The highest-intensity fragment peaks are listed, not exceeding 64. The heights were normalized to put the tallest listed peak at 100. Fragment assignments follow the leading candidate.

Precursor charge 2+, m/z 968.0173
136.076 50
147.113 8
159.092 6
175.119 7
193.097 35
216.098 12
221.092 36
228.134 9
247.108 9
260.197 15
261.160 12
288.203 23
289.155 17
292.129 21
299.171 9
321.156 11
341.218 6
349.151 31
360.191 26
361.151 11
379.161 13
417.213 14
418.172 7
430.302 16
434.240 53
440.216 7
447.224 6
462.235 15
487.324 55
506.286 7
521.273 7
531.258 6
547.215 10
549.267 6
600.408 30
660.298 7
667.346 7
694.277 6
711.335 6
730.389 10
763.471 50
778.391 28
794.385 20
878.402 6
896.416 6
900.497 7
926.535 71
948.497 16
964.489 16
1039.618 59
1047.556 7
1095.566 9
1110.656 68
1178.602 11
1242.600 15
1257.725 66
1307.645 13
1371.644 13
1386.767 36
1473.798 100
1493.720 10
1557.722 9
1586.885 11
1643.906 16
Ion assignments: 147.11 -> y1, 260.20 -> y2, 430.30 -> y4, 487.32 -> y5, 600.41 -> y6, 763.47 -> y7, 926.54 -> y8, 1039.62 -> y9, 1110.66 -> y10, 1257.73 -> y11, 1386.77 -> y12, 1473.80 -> y13, 1586.89 -> y14, 1643.91 -> y15, 221.09 -> b2, 292.13 -> b3, 349.15 -> b4, 462.24 -> b5, 549.27 -> b6, 896.42 -> b9, 531.26 -> b6-H2O, 660.30 -> b7-H2O, 878.40 -> b9-H2O, 193.10 -> a2, 321.16 -> a4, 434.24 -> a5, 521.27 -> a6, 228.13 -> int IGG, 341.22 -> int IGGI, 440.22 -> int LYY, 136.08 -> immonium Y
Call: GYAGLSEFALYYIGGIIK
Confidence: 99%
Elemental formula: C94H139N19O25; Calculated monoisotopic mass: 1934.0190 Da; Backbone bonds with an ion: 15 of 17; From protein: Glutamine synthetase (glnA1, Q0K990); Residues: 289-306; Measured neutral mass: 1934.020 Da

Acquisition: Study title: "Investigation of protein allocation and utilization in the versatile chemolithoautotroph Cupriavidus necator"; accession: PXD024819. Sampled organism(s): Cupriavidus necator H16. Conditions of this sample: strain: H16 (DSM 428); genome: GCA_000009285.2; material: whole cells; setting: chemostat steady state; medium: minimal medium, ammonium limitation (fructose carbon source); dilution rate: 0.25 per hour. Peptides were produced with trypsin as the protease. Spectra from Q Exactive HF, fragmentation method HCD.